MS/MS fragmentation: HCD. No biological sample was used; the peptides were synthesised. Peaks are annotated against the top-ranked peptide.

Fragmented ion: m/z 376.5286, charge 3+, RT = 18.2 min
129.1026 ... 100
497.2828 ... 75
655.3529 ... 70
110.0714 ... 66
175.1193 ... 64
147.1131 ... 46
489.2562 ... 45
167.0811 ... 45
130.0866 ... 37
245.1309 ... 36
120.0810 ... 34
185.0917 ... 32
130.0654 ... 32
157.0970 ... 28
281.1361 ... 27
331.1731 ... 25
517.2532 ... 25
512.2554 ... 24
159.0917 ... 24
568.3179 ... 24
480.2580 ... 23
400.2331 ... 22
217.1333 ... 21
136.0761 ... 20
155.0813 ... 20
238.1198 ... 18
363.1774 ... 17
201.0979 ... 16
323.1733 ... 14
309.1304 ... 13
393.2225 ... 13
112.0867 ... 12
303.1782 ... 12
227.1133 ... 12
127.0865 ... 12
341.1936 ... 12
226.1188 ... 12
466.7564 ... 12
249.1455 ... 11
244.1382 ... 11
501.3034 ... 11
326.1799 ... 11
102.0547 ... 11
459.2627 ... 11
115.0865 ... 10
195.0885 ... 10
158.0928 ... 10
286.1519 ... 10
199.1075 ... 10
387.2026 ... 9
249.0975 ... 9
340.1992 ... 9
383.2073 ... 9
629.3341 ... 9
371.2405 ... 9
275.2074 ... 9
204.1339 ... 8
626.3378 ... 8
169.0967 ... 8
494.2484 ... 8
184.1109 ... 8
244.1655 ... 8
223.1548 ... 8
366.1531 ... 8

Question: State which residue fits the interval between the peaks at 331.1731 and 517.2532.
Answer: Observed difference: 186.0801. Matching residue: tryptophan (W). Residue mass: 186.0793.

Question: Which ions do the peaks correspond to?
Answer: 129.1026 = y1-18 | 110.0714 = immonium H | 147.1131 = y1 | 489.2562 = a4 | 130.0866 = y1-17 | 331.1731 = b3 | 517.2532 = b4 | 512.2554 = y6 | 159.0917 = immonium W | 309.1304 = internal GGGH | 112.0867 = immonium R-17 | 303.1782 = a3 | 227.1133 = b2-17 | 341.1936 = y3 | 244.1382 = b2 | 204.1339 = y2

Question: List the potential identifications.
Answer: SRSWVGGGHGK
Reliability: confident, 99%
Other candidates: none in contention